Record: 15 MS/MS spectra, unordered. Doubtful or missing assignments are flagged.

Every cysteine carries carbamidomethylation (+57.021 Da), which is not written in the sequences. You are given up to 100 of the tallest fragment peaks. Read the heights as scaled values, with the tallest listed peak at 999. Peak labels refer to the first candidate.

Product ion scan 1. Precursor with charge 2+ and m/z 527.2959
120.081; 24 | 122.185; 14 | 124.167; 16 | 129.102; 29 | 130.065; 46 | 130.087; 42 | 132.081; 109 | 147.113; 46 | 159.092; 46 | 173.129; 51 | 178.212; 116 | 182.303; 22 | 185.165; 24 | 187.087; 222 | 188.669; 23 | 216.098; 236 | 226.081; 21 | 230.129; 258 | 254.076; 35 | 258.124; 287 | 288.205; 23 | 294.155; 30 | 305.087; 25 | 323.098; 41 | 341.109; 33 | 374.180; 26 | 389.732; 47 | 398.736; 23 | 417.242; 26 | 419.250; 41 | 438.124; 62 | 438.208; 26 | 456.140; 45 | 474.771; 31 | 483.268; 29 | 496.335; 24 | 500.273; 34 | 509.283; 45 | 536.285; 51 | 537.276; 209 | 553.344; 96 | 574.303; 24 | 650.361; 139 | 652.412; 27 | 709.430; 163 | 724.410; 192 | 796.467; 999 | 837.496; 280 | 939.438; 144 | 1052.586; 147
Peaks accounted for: 147.113 (y1) | 553.344 (y5) | 652.412 (y6) | 709.430 (y7) | 796.467 (y8) | 398.736 (y8^2) | 258.124 (b2) | 129.102 (y1-H2O) | 130.087 (y1-NH3) | 389.732 (y8-H2O^2) | 483.268 (y9-NH3^2) | 230.129 (a2) | 294.155 (VGH internal) | 159.092 (immonium W)
Rank 1: AWSGVGHVIK, high

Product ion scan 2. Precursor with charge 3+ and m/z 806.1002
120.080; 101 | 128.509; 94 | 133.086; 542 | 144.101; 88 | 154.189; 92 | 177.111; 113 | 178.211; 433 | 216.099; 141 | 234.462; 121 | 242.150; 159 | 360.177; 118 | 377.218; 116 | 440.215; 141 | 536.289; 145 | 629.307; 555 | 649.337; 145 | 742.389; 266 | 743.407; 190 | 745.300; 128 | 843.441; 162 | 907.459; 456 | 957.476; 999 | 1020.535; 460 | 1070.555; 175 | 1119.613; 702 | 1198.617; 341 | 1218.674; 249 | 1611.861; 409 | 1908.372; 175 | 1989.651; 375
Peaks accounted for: 907.459 (y7) | 1020.535 (y8) | 1119.613 (y9) | 1218.674 (y10) | 629.307 (b6) | 742.389 (b7) | 843.441 (b8) | 957.476 (b9) | 1070.555 (b10) | 1198.617 (b11) | 649.337 (b12^2) | 216.099 (TN internal) | 242.150 (LQ internal) | 120.080 (immonium F)
Rank 1: NRSEAALTNLQVVLEQFQLDK, fairly high

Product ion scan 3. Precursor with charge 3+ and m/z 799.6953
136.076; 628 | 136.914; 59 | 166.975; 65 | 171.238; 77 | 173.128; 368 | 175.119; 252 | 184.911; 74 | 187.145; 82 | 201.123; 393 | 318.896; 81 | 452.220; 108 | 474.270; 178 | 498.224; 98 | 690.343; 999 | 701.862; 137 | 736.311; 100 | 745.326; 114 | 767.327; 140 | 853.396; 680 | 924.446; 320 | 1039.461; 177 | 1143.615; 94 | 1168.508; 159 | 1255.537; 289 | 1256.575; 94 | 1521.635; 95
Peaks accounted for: 175.119 (y1) | 474.270 (y4) | 690.343 (y6) | 853.396 (y7) | 924.446 (y8) | 1039.461 (y9) | 1168.508 (y10) | 1255.537 (y11) | 201.123 (b2) | 173.128 (a2) | 136.076 (immonium Y)
Rank 1: SLVTGFTEGSYSEDAYSEAVER, fairly high

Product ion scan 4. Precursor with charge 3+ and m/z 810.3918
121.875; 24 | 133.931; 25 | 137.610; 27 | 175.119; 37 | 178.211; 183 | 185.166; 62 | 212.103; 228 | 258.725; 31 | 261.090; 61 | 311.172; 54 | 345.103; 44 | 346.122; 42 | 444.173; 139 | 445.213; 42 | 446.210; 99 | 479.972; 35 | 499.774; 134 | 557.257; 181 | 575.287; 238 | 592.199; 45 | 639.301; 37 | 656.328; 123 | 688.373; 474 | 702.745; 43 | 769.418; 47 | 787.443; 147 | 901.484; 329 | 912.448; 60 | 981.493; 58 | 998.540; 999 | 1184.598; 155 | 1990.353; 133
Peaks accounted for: 175.119 (y1) | 575.287 (y5) | 688.373 (y6) | 787.443 (y7) | 901.484 (y8) | 998.540 (y9) | 499.774 (y9^2) | 1184.598 (y11) | 557.257 (b5) | 656.328 (b6) | 769.418 (b7) | 639.301 (b6-NH3) | 185.166 (a2) | 212.103 (PN internal) | 261.090 (EM internal) | 311.172 (PNV internal) | 345.103 (DND internal) | 346.122 (TDE internal) | 444.173 (VDND internal)
Rank 1: IVDNDVITDEMDAPNVINNATR, fairly high

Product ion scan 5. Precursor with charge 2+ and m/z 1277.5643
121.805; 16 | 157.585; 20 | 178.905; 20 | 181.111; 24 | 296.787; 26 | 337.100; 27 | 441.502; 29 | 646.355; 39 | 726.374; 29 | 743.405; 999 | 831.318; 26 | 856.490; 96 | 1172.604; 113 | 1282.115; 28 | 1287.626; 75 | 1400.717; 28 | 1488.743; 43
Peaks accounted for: 646.355 (y6) | 743.405 (y7) | 726.374 (y7-NH3)
Rank 1: SFESPDTWEHYPM[Oxidation]TSPALGETR, low

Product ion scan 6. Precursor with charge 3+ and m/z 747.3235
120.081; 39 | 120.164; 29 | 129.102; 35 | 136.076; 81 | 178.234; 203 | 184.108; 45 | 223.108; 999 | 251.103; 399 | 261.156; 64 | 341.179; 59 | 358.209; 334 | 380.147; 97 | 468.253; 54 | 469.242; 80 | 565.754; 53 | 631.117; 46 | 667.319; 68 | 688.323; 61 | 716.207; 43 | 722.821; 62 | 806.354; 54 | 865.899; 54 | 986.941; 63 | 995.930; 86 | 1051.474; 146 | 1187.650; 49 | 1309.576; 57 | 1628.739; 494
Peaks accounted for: 261.156 (y2) | 358.209 (y3) | 688.323 (y6) | 1051.474 (y9) | 722.821 (y12^2) | 1628.739 (y14) | 251.103 (b2) | 380.147 (b3) | 129.102 (y1-H2O) | 341.179 (y3-NH3) | 469.242 (y4-NH3) | 806.354 (y14-NH3^2) | 223.108 (a2) | 120.081 (immonium F) | 136.076 (immonium Y)
Rank 1: SYEMTPSHQQSFESDQPNK, fairly high

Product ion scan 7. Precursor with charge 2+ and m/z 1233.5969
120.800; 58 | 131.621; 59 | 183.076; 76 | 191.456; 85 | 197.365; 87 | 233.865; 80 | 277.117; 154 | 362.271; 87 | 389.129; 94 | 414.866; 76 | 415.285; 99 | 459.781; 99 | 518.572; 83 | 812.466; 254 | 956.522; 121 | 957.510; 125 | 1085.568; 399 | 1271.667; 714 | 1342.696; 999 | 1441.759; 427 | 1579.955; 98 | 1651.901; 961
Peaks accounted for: 812.466 (y7) | 956.522 (y9) | 1085.568 (y10) | 1271.667 (y12) | 1342.696 (y13) | 1441.759 (y14) | 1651.901 (y16) | 277.117 (b2)
Rank 1: FEYMEDPIVASVESGPPLTTQR, fairly high

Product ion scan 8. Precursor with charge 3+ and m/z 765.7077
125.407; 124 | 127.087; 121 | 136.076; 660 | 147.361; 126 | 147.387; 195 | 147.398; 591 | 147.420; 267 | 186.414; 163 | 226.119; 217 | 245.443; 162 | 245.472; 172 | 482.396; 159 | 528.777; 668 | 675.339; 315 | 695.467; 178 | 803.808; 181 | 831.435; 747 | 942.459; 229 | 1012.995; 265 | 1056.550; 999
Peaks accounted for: 675.339 (y6) | 831.435 (y8) | 1056.550 (y10) | 528.777 (y10^2) | 942.459 (y9-NH3) | 226.119 (PQ internal) | 136.076 (immonium Y)
Rank 1: AMPASYVATPSYPQGVVNNNSK, low

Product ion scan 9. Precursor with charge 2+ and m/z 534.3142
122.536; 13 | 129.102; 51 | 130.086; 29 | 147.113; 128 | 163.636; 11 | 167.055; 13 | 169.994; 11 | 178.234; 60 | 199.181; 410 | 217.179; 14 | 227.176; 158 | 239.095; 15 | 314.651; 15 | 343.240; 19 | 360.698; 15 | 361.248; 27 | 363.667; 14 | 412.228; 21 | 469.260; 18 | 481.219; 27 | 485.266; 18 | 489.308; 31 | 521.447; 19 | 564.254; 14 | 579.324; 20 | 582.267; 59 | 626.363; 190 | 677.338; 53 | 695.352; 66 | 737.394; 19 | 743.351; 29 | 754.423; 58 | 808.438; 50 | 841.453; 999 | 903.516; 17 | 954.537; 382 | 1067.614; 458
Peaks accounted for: 147.113 (y1) | 361.248 (y3) | 489.308 (y4) | 626.363 (y5) | 754.423 (y6) | 841.453 (y7) | 954.537 (y8) | 227.176 (b2) | 579.324 (b5) | 808.438 (b7) | 129.102 (y1-H2O) | 130.086 (y1-NH3) | 343.240 (y3-H2O) | 737.394 (y6-NH3) | 412.228 (y7-H2O^2) | 469.260 (y8-NH3^2) | 903.516 (b8-H2O) | 199.181 (a2) | 481.219 (SQHQ internal)
Rank 1: LLSQHQTIK, high

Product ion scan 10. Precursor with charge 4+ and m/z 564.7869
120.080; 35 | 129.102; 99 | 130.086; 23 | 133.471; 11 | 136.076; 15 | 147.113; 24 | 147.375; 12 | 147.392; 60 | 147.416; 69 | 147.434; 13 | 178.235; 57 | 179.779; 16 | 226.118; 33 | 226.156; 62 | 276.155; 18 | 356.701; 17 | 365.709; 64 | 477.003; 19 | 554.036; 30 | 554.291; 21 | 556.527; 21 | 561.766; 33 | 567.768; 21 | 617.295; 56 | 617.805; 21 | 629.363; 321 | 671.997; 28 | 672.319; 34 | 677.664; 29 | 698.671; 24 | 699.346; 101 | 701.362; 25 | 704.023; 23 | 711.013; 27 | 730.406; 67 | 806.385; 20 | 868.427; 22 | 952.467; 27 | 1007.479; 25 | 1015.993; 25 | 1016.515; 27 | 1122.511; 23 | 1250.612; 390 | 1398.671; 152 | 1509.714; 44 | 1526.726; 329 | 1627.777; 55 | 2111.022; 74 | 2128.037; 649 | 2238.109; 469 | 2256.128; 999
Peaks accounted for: 147.113 (y1) | 276.155 (y2) | 629.363 (y5) | 730.406 (y6) | 365.709 (y6^2) | 1015.993 (y17^2) | 677.664 (y17^3) | 2128.037 (y18) | 226.156 (b2) | 1250.612 (b11) | 699.346 (b12^2) | 1526.726 (b13) | 1627.777 (b14) | 129.102 (y1-H2O) | 130.086 (y1-NH3) | 356.701 (y6-H2O^2) | 1007.479 (y17-NH3^2) | 2111.022 (y18-NH3) | 226.118 (b4-H2O^2) | 617.295 (b11-NH3^2) | 1509.714 (b13-NH3) | 2256.128 (prec) | 120.080 (immonium F)
Rank 1: KPQDNLRPEGDFETPKQEK, fairly high

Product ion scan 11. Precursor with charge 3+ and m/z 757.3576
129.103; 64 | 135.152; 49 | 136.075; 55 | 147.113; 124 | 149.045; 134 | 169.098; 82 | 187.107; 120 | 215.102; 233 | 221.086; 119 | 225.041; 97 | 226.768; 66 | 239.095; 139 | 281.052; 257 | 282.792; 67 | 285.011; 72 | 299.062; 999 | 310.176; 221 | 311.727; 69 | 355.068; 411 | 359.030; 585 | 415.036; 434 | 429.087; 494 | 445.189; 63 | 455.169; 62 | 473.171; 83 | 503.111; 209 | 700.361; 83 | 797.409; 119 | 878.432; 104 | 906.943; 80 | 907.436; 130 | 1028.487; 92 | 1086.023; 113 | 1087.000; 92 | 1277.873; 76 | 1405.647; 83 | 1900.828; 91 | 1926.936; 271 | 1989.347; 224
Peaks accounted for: 147.113 (y1) | 310.176 (y2) | 878.432 (y16^2) | 906.943 (y17^2) | 1926.936 (y18) | 1028.487 (y19^2) | 215.102 (b2) | 129.103 (y1-H2O) | 187.107 (a2) | 136.075 (immonium Y)
Rank 1: VDENGYDSELRGGPLGSDVYK, fairly high

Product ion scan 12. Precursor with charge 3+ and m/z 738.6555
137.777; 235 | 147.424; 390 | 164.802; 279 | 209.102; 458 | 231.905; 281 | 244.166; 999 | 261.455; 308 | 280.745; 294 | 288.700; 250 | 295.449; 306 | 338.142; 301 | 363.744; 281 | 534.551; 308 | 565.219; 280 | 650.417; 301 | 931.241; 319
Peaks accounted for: 244.166 (y2) | 209.102 (b2)
Rank 1: HATCQSPDYEHSDSAVANPK, low

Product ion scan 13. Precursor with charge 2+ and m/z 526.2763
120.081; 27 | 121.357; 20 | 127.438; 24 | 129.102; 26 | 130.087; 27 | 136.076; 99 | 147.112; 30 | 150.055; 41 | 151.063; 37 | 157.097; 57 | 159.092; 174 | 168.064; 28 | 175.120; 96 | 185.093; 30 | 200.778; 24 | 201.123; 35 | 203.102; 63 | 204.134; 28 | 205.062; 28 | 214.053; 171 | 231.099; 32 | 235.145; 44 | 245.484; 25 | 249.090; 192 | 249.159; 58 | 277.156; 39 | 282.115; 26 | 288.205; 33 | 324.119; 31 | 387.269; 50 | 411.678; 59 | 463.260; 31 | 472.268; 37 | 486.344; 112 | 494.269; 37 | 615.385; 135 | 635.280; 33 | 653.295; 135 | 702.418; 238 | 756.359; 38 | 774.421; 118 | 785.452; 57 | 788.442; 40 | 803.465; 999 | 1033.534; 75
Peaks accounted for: 175.120 (y1) | 288.205 (y2) | 387.269 (y3) | 486.344 (y4) | 615.385 (y5) | 702.418 (y6) | 803.465 (y7) | 249.090 (b2) | 785.452 (y7-H2O) | 185.093 (b2-CH4SO)
Rank 1: TM[Oxidation]TSEVVIR, high

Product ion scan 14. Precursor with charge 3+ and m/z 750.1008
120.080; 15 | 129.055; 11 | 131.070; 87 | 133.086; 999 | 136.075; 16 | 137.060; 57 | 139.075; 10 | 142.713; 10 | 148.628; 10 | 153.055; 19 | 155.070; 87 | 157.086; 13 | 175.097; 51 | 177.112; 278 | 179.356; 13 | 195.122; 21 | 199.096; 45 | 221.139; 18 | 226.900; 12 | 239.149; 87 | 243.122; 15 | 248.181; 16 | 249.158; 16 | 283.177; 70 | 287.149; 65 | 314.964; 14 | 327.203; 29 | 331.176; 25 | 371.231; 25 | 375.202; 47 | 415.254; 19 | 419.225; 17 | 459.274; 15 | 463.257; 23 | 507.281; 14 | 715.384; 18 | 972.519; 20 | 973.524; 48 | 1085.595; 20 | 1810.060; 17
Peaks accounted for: 375.202 (b3) | 419.225 (b7^2) | 715.384 (b13-NH3^2) | 120.080 (immonium F)
Rank 1: FVQLHPDAKIISPSKIVPMK, low

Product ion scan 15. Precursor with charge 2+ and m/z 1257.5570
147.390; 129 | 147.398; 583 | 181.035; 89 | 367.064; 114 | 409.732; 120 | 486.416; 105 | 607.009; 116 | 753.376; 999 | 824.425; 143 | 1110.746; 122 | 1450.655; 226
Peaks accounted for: 753.376 (y7) | 824.425 (y8) | 1450.655 (y13)
Rank 1: LENTQYEGEPDWNNAPPDEPAK, low

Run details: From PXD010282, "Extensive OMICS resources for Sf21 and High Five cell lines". Species listed for the study: Spodoptera frugiperda and Trichoplusia ni. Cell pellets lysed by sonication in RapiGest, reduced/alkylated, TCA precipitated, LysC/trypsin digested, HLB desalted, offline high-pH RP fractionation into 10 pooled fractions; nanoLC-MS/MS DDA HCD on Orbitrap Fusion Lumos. The digest was prepared with trypsin. These are deconvoluted peaks, so an ion of higher charge, the precursor included, can appear at its 1+ m/z.